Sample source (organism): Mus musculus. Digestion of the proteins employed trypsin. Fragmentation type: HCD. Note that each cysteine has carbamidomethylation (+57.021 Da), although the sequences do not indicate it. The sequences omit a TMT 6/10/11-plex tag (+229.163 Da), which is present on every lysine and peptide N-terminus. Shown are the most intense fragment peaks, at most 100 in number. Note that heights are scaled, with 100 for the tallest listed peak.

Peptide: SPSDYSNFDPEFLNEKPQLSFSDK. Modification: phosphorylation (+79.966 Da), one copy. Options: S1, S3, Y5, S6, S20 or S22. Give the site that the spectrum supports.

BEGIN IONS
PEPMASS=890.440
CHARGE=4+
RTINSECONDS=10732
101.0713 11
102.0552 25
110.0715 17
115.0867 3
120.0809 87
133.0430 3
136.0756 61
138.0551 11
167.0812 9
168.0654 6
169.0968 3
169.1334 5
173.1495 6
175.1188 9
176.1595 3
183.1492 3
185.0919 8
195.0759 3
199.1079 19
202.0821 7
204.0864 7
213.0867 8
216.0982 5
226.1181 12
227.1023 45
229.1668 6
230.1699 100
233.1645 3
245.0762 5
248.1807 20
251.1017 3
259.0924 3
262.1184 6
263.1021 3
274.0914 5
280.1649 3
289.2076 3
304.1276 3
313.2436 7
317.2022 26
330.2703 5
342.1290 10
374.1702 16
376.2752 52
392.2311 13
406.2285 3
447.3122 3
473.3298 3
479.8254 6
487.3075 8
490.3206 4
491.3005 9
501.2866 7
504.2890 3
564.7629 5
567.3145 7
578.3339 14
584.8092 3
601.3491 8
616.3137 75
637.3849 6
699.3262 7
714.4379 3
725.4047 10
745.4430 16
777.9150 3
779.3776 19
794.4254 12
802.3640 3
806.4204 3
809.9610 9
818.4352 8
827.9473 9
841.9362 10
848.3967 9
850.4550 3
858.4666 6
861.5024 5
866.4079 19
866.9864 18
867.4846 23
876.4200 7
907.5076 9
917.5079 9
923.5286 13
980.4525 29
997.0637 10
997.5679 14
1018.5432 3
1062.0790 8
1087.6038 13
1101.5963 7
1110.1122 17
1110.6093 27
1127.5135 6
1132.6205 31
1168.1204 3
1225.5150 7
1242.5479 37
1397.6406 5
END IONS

Site: S20. Peptide: SPSDYSNFDPEFLNEKPQLS[Phospho]FSDK. Judged by y3 at 578.3339 and y4 at 725.4047, the fit is to S20 and not to S22. b6 at 866.4079, b7 at 980.4525 and b9 at 1242.5479: consistent with S20, not with S6. Localization to S20 is in line with b6 at 866.4079, b7 at 980.4525 and b9 at 1242.5479; localization to Y5 is not.

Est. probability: 0.99
Peak labels: 376.2752 = y1; 491.3005 = y2; 578.3339 = y3; 725.4047 = y4; 794.4254 = y9²⁺; 317.2022 = b1; 501.2866 = b3; 616.3137 = b4; 779.3776 = b5; 866.4079 = b6; 980.4525 = b7; 1127.5135 = b8; 1242.5479 = b9; 907.5076 = y6-H3PO4; 1132.6205 = y8-H3PO4; 745.4430 = y9-H3PO4²⁺; 809.9610 = y10-H3PO4²⁺; 866.9864 = y11-H3PO4²⁺; 923.5286 = y12-H3PO4²⁺; 997.0637 = y13-H3PO4²⁺; 1110.1122 = y15-H3PO4²⁺; 848.3967 = b6-H2O; 1225.5150 = b9-NH3; 289.2076 = a1; 167.0812 = internal PS-H2O; 185.0919 = internal PS; 199.1079 = internal PE-CO; 202.0821 = internal SN; 213.0867 = internal DP; 226.1181 = internal PQ; 227.1023 = internal PE; 251.1017 = internal YS; 262.1184 = internal NF; 263.1021 = internal FD; 342.1290 = internal DPE; 374.1702 = internal PEF; 487.3075 = internal EK; 601.3491 = internal NEK; 714.4379 = internal LNEK; 101.0713 = Q immonium; 102.0552 = E immonium; 120.0809 = F immonium; 136.0756 = Y immonium; 230.1699 = tag ion; 867.4846 = y11-H3PO4²⁺ 13C; 997.5679 = y13-H3PO4²⁺ 13C; 1110.6093 = y15-H3PO4²⁺ 13C